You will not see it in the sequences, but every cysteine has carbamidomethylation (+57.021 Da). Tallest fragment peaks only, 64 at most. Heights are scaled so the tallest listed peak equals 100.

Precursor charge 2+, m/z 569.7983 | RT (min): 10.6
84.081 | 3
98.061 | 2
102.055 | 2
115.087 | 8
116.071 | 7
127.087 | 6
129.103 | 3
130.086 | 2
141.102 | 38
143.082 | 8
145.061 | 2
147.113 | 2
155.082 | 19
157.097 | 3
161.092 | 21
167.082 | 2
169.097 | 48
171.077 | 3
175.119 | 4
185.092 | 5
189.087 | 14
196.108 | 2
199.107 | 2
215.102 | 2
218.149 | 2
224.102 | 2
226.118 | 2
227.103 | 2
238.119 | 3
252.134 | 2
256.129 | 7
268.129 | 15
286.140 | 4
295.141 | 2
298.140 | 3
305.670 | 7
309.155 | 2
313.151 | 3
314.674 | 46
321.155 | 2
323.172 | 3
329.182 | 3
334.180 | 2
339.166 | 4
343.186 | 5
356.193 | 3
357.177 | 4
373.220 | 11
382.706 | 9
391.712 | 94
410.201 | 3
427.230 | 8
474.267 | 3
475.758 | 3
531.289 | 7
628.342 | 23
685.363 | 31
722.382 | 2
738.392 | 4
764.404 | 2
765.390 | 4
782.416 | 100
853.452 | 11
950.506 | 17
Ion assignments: y1 +R = 175.119, y3 +PT = 373.220, y4 +T = 474.267, y5 +G = 531.289, y6 +P = 628.342, y6 2+ = 314.674, y7 +G = 685.363, y7 2+ = 343.186, y8 +P = 782.416, y8 2+ = 391.712, y9 +A = 853.452, y9 2+ = 427.230, y10 +P = 950.506, y10 2+ = 475.758, b2 +TS = 189.087, b3 +P = 286.140, b4 +A = 357.177, y3-NH3 = 356.193, y6-H2O 2+ = 305.670, y7-H2O 2+ = 334.180, y8-H2O = 764.404, y8-NH3 = 765.390, y8-H2O 2+ = 382.706, b2-H2O = 171.077, b3-H2O = 268.129, b4-H2O = 339.166, a2 = 161.092, a4 = 329.182, PG-CO internal = 127.087, PA-CO internal = 141.102, PG internal = 155.082, SP-CO internal = 157.097, SP-H2O internal = 167.082, PA internal = 169.097, SP internal = 185.092, TP internal = 199.107, APG internal = 226.118, SPA-H2O internal = 238.119, PGP internal = 252.134, SPA internal = 256.129, PGPG internal = 309.155, GPGT internal = 313.151, PAPG internal = 323.172, PGPGT internal = 410.201
First choice: TSPAPGPGTPTR
Estimated confidence: near certain, 99%
Mods: none
Mass error: +3.7 ppm
Bonds covered: 9 of 11
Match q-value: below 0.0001
Protein: Rab-GAP TBC domain-containing protein (TBC1D10B, A0ABI8A9K8)
Order not fixed by the main ion series: T1-S2, P10-T11

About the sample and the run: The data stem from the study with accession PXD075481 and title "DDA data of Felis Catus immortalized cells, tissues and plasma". The sample was taken from Felis catus. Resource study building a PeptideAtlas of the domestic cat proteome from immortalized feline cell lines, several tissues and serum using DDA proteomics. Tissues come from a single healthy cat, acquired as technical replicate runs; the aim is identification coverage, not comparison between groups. Recorded for this sample: material: brain tissue; health: healthy. Digestion of the proteins employed trypsin. Acquisition: HCD on Q Exactive HF.